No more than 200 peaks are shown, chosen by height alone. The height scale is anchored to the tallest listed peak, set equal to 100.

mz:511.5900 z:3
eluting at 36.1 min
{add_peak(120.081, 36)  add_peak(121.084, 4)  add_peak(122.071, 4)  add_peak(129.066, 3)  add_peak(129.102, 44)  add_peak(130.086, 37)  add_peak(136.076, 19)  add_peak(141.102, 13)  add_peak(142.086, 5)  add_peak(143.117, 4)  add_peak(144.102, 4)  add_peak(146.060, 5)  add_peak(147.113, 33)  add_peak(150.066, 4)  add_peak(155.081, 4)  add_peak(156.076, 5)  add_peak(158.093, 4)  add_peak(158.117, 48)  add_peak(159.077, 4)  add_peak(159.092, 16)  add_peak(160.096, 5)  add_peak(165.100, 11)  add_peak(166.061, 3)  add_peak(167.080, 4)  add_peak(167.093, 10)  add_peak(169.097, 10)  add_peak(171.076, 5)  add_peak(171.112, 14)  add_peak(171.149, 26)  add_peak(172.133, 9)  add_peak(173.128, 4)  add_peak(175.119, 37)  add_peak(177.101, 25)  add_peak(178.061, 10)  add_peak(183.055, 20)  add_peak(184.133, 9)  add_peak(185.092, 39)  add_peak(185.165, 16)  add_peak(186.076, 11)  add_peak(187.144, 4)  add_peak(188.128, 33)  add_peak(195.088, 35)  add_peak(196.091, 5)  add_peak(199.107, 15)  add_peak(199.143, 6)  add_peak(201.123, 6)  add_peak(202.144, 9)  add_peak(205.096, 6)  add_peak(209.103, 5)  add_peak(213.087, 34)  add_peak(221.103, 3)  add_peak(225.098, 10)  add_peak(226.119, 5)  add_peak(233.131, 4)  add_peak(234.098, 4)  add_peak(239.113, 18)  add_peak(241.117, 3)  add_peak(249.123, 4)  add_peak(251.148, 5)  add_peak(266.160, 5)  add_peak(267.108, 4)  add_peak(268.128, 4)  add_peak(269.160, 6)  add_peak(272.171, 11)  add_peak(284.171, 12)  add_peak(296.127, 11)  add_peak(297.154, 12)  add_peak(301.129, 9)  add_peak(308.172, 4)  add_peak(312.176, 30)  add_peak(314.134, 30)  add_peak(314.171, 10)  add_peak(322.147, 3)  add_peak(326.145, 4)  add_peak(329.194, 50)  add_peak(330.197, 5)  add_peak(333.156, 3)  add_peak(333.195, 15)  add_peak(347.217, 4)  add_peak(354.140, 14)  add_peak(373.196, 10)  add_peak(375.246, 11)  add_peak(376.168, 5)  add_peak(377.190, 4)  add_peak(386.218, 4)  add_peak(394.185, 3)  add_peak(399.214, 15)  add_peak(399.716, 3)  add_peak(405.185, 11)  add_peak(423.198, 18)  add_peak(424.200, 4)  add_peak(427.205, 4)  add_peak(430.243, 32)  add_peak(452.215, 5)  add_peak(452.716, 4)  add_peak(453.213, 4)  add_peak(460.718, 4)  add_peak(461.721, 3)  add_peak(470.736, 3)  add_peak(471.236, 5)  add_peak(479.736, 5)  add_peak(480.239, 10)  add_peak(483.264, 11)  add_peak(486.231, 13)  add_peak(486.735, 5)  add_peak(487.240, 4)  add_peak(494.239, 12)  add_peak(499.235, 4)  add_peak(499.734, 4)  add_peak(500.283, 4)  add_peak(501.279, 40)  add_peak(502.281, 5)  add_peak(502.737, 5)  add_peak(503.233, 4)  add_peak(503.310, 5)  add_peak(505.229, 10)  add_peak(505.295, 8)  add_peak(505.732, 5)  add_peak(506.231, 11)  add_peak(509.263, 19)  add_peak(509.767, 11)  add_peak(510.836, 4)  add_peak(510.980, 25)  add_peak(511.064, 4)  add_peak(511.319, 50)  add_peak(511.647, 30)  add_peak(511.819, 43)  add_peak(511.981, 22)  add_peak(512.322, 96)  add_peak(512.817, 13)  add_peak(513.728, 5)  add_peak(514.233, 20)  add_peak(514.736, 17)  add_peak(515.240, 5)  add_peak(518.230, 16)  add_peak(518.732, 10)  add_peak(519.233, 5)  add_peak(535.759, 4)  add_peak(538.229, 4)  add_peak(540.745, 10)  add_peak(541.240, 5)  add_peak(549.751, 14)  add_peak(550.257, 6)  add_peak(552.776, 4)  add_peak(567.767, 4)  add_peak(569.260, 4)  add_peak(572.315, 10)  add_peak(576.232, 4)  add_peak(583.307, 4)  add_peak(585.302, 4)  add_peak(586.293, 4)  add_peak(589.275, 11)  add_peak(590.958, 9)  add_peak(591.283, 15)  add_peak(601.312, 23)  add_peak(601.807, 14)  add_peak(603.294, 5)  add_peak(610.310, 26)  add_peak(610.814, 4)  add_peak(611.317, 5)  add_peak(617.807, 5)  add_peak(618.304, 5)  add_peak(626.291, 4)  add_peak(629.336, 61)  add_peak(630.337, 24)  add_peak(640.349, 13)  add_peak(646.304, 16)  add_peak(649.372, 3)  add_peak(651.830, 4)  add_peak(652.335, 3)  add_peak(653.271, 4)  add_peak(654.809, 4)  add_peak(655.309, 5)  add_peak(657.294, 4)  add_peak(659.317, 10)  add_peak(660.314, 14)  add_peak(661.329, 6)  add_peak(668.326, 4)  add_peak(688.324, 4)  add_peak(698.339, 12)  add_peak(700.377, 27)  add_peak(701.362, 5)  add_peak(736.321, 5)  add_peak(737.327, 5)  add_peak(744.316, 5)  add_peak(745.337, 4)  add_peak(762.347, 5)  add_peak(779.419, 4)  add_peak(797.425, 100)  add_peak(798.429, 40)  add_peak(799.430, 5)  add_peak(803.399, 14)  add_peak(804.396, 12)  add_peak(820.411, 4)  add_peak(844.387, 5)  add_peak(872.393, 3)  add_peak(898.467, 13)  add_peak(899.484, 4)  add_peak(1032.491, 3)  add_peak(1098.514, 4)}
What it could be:
* DPTPSHTPAGAATPGR - 0.90
PTMs: none; Monoisotopic mass: 1531.7379 Da; Error: +6.7 ppm; Share of listed intensity explained: 31%; From protein: Splicing factor 3B subunit 1 (SF3B1, O75533); Location: 255-270; Organism: Homo sapiens; Measured neutral mass: 1531.748 Da; Residues whose order the peaks leave open: D1-P2, P4-H6, P14-G15
Fragment annotation: 158.093 is y1-NH3+, 165.100 is y3++, 175.119 is y1+, 185.092 is a2+, 213.087 is b2+, 226.119 is internal-PAG, 296.127 is b3-H2O+, 297.154 is internal-PAGA, 314.134 is b3+, 326.145 is internal-SHT, 329.194 is y3+, 330.197 is y3+ M+1, 399.214 is y9++, 399.716 is y9++ M+1, 423.198 is internal-TPSH, 424.200 is internal-TPSH M+1, 430.243 is y4+, 483.264 is y5-H2O+, 501.279 is y5+, 502.281 is y5+ M+1, 509.263 is y11-H2O++, 509.767 is y11-H2O++ M+1, 552.776 is y12-H2O++, 572.315 is y6+, 601.312 is y13-H2O++, 610.310 is y13++, 610.814 is y13++ M+1, 629.336 is y7+, 630.337 is y7+ M+1, 651.830 is y14-H2O++, 652.335 is y14-H2O++ M+1, 700.377 is y8+, 736.321 is b7+, 737.327 is b7+ M+1, 779.419 is y9-H2O+, 797.425 is y9+, 798.429 is y9+ M+1, 799.430 is y9+ M+2, 898.467 is y10+

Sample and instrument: Sample species: Homo sapiens. The sample: run type: fraction series; strain: HEK293; material: cells; dose: 250 µg peptide; fraction: 06. Tandem mass spectra were obtained by HCD.